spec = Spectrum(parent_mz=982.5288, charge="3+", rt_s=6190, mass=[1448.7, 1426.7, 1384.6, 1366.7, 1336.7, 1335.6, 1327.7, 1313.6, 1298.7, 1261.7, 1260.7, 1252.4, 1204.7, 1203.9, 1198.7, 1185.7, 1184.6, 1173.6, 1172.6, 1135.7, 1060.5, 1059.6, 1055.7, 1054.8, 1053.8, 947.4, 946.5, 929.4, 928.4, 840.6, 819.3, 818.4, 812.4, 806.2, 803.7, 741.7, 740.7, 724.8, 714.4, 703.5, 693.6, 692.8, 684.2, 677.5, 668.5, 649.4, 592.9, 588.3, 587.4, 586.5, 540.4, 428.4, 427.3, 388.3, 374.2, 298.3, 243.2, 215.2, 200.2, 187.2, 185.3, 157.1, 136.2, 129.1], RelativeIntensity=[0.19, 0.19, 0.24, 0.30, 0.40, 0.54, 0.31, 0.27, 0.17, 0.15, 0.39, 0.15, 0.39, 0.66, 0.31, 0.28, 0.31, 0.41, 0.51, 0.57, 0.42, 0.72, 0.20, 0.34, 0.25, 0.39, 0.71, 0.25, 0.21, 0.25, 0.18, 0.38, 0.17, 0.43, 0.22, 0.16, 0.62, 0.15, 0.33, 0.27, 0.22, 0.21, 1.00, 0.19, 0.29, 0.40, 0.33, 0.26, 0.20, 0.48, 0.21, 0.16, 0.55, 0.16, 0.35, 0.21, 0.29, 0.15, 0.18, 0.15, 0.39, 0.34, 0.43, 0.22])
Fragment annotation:
mz,ion
374.2,y_3
588.3,y_5
703.5,y_6
818.4,y_7
946.5,y_8
1059.6,y_9
1172.6,y_10
1335.6,y_11
668.5,y_11²⁺
1448.7,y_12
724.8,y_12²⁺
1053.8,y_18²⁺
1203.9,y_20²⁺
185.3,b_2
298.3,b_3
427.3,b_4
540.4,b_5
677.5,b_6
1184.6,b_10
592.9,b_10²⁺
1384.6,b_12
692.8,b_12²⁺
806.2,b_14²⁺
129.1,y_1-H2O
200.2,y_2-H2O
928.4,y_8-H2O
929.4,y_8-NH3
157.1,a_2
649.4,b_11²⁺ or a_6
840.6,b_7 or y_21³⁺
136.2,imm. Y
428.4,b_4 13C
819.3,y_7 13C
947.4,y_8 13C
1060.5,y_9 13C
1173.6,y_10 13C
1185.7,b_10 13C
1336.7,y_11 13C
First choice: AILELHYSQELSLLYLLQDDVDRAK (0.99)
PTMs: none
Molecular formula: C133H213N33O42
Precursor mass error: +3.4 ppm
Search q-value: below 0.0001
From protein: DNA-dependent protein kinase catalytic subunit (PRKDC, P78527)
Residues: 3076-3100
Residues whose order the peaks leave open: A1-I2, S8-E10, L11-S12, V21-D22, R23-K25

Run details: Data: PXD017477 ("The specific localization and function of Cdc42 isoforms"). The sample derives from Homo sapiens. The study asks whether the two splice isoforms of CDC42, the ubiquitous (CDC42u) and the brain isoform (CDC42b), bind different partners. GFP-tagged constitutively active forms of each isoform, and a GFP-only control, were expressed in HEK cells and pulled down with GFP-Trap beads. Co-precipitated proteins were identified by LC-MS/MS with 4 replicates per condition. The sample: strain: HEK; material: cell lysate; extract: GFP-Trap immunoprecipitation, on-bead trypsin/LysC digest; time: 2 days after transfection. Protein digestion was performed with trypsin. MS2 spectra: HCD, acquired on Orbitrap Fusion. Fragments were measured at unit resolution, so match them within 0.5 m/z.